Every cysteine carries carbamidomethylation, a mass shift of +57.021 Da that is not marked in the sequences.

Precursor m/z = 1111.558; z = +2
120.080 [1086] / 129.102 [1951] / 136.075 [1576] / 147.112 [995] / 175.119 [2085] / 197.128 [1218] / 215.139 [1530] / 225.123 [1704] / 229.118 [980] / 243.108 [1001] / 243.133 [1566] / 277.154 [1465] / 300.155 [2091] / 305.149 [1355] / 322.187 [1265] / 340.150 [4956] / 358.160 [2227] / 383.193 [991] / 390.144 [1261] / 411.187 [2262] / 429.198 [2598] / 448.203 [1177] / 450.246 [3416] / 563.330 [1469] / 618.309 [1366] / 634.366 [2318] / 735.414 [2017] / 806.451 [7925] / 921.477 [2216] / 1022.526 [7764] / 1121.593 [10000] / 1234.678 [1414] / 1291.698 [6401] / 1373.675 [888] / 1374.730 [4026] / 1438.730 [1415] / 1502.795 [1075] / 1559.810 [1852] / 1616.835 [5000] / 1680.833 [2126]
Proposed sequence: EIDALGGQM(+15.99)GIVTDATAIQFR - 0.99
Modified residues: oxidation on M9
Elemental formula: C95H156N26O33S
Cleavages seen: 17 of 20
Organism: Prevotella intermedia
Observed mass: 2221.101 Da
Residues whose order the peaks leave open: E1-I2, G6-Q8
Peak labels:
* 175.119 = y1
* 322.187 = y2
* 450.246 = y3
* 563.330 = y4
* 634.366 = y5
* 735.414 = y6
* 806.451 = y7
* 921.477 = y8
* 1022.526 = y9
* 1121.593 = y10
* 1234.678 = y11
* 1291.698 = y12
* 1438.730 = y13
* 1680.833 = y16
* 243.133 = b2
* 358.160 = b3
* 429.198 = b4
* 1374.730 = y13-CH4SO
* 1502.795 = y14-CH4SO
* 1559.810 = y15-CH4SO
* 1616.835 = y16-CH4SO
* 225.123 = b2-H2O
* 340.150 = b3-H2O
* 411.187 = b4-H2O
* 215.139 = a2
* 229.118 = int ID
* 243.108 = int GGQ
* 300.155 = int IDA
* 390.144 = int GGQM(+15.99)
* 120.080 = Imm-F

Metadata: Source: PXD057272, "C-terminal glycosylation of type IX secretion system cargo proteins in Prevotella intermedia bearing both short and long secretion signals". Organism: Prevotella intermedia ATCC 25611 = DSM 20706. Digestion protease: trypsin. Analysis was carried out on Orbitrap Fusion Lumos.